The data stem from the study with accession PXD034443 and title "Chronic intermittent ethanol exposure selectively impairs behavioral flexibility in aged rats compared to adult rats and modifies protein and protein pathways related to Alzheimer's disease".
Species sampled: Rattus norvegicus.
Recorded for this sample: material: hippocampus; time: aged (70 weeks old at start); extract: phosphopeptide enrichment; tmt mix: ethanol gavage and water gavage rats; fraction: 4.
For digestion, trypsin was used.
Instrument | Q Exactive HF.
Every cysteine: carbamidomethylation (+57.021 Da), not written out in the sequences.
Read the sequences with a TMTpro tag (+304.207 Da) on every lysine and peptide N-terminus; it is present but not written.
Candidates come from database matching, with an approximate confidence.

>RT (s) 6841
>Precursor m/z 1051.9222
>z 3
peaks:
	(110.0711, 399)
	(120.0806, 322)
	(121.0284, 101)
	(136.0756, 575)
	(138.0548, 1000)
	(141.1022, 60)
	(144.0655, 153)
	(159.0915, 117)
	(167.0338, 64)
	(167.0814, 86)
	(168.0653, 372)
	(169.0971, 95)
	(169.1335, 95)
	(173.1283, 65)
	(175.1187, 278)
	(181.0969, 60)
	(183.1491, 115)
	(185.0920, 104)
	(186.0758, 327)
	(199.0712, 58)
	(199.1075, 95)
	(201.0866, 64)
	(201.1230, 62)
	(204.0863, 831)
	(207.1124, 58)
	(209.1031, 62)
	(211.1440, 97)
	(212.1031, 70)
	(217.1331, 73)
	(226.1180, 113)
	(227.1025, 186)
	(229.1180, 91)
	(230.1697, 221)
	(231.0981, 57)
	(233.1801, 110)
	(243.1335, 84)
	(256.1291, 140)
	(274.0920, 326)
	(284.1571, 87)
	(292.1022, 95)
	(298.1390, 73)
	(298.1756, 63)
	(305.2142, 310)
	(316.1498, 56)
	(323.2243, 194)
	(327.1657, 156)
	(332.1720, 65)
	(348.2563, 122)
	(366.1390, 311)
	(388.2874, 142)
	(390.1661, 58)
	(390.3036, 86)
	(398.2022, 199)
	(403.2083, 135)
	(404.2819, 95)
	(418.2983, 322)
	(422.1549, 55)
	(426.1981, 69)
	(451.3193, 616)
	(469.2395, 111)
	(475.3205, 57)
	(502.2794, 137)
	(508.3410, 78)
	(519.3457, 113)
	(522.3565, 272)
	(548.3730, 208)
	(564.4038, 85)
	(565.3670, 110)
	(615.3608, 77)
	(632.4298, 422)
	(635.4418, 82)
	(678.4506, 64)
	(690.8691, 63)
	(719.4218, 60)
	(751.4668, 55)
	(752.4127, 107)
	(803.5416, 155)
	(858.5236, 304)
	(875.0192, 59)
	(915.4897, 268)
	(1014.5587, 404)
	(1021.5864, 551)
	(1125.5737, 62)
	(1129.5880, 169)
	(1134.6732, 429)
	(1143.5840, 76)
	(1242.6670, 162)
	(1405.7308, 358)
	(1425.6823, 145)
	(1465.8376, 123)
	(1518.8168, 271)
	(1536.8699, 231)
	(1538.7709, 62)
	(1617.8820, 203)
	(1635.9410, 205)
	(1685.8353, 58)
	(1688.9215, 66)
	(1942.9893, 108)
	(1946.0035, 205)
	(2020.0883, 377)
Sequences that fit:
  LTLPEYLPPHAVIYIDVPVSEIQSR - 99%
Modifications: only the fixed ones
Chemical formula: C141[13C]7H234N32[15N]2O41
Calculated mass: 3152.7446 Da
Share of listed intensity explained: 41%
Bonds covered: 15 of 24
Neutral mass: 3152.745 Da
Peaks accounted for:
110.07: imm. H
136.08: imm. Y
175.12: y1
298.14: VSE-H2O internal
305.21: whole tag
316.15: VSE internal
332.17: PPH internal
390.17: PEY internal
390.30: a1
403.21: PPHA internal
418.30: b1
502.28: PPHAV internal
519.35: b2
615.36: PPHAVI internal
632.43: b3
858.52: b5
875.02: b13²⁺
915.49: y8
1014.56: y9
1021.59: b6
1129.59: y10
1134.67: b7
1242.67: y11
1405.73: y12
1465.84: b10
1518.82: y13
1536.87: b11
1617.88: y14
1635.94: b12
1688.92: y15
2020.09: y18